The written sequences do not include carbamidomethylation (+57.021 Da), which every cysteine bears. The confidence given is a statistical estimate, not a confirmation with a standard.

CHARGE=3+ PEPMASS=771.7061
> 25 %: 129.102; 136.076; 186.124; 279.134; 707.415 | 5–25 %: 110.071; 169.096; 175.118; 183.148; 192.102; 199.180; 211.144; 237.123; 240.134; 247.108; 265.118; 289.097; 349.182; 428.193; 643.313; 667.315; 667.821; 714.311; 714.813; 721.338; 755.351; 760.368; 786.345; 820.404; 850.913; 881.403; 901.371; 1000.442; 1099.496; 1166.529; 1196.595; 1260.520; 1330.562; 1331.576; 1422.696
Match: YTYGKPMQGVAHVSVCQKPY 90%
Mods: only the fixed ones
Calculated monoisotopic mass: 2312.1082 Da
Precursor mass error: -5.1 ppm
Explained intensity: 40%
Backbone bonds with an ion: 7 of 19
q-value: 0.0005
Organism: Bos taurus
Cleavage: one end was not made by the enzyme
Peak identities: immonium H 110.071, immonium Y 136.076, a2 237.123, b2-H2O 247.108, b2 265.118, y2 279.134, b12++ 667.315, b12++ iso1 667.821, b14++ 760.368, y15++ 850.913, y7 881.403, b11 1196.595

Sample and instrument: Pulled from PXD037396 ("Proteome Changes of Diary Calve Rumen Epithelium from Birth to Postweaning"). The sample derives from Bos taurus. Digestion of the proteins employed trypsin. The mass spectrometer used was Q Exactive HF, with HCD as the fragmentation method.